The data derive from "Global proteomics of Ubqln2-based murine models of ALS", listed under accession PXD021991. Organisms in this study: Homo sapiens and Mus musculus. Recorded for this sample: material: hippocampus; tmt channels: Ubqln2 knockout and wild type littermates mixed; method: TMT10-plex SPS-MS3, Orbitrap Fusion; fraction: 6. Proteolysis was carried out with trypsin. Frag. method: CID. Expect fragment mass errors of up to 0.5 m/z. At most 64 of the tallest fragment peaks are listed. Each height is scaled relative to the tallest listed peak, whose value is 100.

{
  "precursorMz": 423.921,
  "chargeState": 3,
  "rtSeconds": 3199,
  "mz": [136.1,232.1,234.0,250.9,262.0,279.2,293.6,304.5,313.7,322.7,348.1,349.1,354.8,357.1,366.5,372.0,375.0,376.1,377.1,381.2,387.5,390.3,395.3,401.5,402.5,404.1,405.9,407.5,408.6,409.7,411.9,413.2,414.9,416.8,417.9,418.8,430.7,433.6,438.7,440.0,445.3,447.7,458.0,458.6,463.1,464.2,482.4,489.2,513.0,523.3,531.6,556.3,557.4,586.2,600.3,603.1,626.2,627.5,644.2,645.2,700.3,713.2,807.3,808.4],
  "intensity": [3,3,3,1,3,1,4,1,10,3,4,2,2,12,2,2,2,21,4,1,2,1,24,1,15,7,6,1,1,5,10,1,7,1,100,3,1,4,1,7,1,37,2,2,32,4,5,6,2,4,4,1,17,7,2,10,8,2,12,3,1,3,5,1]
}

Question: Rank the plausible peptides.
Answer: [TMT6plex]-EVVSYSK[TMT6plex]
How sure: 85%
Also possible: [TMT6plex]-LSVDYSK[TMT6plex] (5%)
Different peptides fit this precursor.

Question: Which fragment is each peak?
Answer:
  136.1 immonium Y
  232.1 y2(2+)
  313.7 y3(2+) or b4-H2O(2+)
  322.7 b4(2+)
  357.1 y4(2+)
  376.1 y1
  377.1 y1 M+1
  395.3 b5-H2O(2+)
  404.1 b5(2+)
  417.9 parent-H2O(3+)
  447.7 b6(2+)
  463.1 y2
  464.2 y2 M+1
  626.2 y3
  644.2 b4
  645.2 b4 M+1
  713.2 y4
  807.3 b5
  808.4 b5 M+1

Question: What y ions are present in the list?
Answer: y1, y2, y3 and y4.

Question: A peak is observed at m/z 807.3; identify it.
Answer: m/z 807.3 represents b5, namely the first 5 residues (EVVSY), charge 1+.

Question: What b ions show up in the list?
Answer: b4, b5 and b6.